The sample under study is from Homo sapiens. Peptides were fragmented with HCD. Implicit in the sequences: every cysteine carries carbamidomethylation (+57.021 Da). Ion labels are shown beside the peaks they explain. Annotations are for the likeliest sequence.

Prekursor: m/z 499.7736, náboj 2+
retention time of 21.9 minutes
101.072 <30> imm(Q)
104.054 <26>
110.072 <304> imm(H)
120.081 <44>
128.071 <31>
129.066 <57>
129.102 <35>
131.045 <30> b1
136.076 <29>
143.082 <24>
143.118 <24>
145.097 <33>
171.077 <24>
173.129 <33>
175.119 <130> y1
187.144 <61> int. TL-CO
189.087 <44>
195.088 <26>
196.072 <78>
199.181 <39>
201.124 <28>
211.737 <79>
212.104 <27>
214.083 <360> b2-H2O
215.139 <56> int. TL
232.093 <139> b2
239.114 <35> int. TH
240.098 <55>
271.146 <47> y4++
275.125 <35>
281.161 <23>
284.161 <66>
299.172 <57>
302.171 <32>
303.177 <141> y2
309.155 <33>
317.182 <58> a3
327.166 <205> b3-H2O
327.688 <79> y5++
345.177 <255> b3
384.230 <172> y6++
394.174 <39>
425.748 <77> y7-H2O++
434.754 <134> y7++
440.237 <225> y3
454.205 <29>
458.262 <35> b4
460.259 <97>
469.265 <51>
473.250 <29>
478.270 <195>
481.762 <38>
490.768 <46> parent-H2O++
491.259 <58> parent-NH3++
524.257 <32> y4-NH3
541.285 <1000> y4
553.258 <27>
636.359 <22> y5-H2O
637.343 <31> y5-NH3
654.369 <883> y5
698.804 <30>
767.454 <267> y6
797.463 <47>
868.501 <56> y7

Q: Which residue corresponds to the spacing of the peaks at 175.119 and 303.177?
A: The gap comes to 128.058. The residue that fits is glutamine (Q), residue mass 128.059.

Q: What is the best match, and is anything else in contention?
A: (carb)-STLITHQR
Reliability: confident, 99%